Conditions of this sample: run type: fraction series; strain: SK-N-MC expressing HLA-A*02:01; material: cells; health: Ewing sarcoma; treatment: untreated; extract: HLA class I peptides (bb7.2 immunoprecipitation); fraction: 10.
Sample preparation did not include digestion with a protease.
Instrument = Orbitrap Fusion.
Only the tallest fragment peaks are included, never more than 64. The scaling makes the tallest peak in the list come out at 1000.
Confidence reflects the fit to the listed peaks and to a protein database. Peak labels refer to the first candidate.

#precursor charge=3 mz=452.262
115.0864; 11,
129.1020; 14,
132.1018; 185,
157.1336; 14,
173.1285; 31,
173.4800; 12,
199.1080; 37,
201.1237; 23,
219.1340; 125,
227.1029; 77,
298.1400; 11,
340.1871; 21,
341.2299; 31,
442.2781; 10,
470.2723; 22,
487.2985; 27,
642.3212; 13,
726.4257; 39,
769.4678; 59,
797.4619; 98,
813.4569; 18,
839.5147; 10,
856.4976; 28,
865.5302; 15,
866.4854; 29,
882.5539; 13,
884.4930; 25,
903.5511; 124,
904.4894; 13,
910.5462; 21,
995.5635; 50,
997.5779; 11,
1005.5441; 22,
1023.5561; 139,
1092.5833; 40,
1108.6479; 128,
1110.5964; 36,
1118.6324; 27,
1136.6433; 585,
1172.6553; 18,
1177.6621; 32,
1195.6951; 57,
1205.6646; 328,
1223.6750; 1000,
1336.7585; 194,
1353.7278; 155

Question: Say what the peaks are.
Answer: 132.10 is y1 +L, 219.13 is y2 +S, 341.23 is b3 +ALR, 470.27 is b4 +E, 726.43 is b6 +KQ, 797.46 is b7 +A, 1023.56 is b9 +PE, 1136.64 is b10 +L, 1223.68 is b11 +S, 201.12 is y2-H2O, 1005.54 is b9-H2O, 1118.63 is b10-H2O, 1205.66 is b11-H2O, 157.13 is a2, 442.28 is a4, 769.47 is a7, 995.56 is a9, 1108.65 is a10, 199.11 is int. PE-CO, 227.10 is int. PE, 298.14 is int. APE, 340.19 is int. PEL

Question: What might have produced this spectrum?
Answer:
1. ALREKQAPELSL, 99%

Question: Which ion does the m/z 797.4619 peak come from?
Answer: mz=797.4619; ion=b7; description=the first 7 residues (ALREKQA), charge 1+

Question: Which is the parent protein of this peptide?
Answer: DNA fragmentation factor subunit alpha (DFFA, O00273), residues 244 to 255.

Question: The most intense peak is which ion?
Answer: At m/z 1223.6750 the ion is b11, which denotes the first 11 residues (ALREKQAPELS), charge 1+.

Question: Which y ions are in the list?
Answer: y1 and y2.